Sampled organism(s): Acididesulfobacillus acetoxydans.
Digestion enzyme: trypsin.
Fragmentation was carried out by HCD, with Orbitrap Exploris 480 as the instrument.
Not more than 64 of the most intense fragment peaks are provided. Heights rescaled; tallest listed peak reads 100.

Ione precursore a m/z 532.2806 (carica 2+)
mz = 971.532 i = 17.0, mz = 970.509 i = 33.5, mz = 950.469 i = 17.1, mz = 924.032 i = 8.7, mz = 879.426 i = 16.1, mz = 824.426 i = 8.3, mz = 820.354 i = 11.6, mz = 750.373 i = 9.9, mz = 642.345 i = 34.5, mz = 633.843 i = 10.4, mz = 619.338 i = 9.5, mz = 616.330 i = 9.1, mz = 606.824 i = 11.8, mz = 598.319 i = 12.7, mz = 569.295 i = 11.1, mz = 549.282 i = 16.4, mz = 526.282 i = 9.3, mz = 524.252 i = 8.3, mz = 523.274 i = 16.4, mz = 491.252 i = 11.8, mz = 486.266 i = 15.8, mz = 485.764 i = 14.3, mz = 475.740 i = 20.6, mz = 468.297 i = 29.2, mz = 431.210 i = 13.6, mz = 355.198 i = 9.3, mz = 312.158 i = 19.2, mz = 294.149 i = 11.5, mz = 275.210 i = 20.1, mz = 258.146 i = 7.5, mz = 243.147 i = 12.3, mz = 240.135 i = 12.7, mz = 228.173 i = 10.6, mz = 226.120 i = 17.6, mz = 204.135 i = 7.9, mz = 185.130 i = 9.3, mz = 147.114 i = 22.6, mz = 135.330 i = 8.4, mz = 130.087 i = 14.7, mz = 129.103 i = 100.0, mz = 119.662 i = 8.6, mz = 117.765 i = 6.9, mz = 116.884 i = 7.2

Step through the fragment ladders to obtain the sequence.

Charge 2+ and m/z 532.2806 put the neutral mass of the precursor at 1062.547 Da.

With water plus a proton (19.018) as the starting point, the y ladder from the C-terminus reads:
y1 147.114: +128.096 = K
y2 204.135: +57.021 = G
y(n) 491.252: +287.117 = maybe T + W; order not shown
y(n) 619.338: +128.086 = K
y(n) 750.373: +131.035 = M
y(n) 879.426: +129.053 = E
y(n) 950.469: +71.043 = A
What remains between the final y ion and the whole peptide (MH+)? 113.08 = L/I

Together the steps give LAEMK<287.117>GK, with each open stretch written as its mass. I and L are not distinguished.

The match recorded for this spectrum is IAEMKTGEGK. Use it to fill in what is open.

287.117 = TGE (calculated 287.112)
Total: 1062.538 Da calculated, 1062.547 Da from the precursor.

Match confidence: near certain, 99%
Fragment ions: y1-H2O at 129.10 | y1-NH3 at 130.09 | y1 at 147.11 | b2 at 185.13 | y2 at 204.14 | y8-H2O^2 at 431.21 | y9^2 at 475.74 | y5 at 491.25 | parent-H2O^2 at 523.27 | y6 at 619.34 | y7 at 750.37 | y8 at 879.43 | y9 at 950.47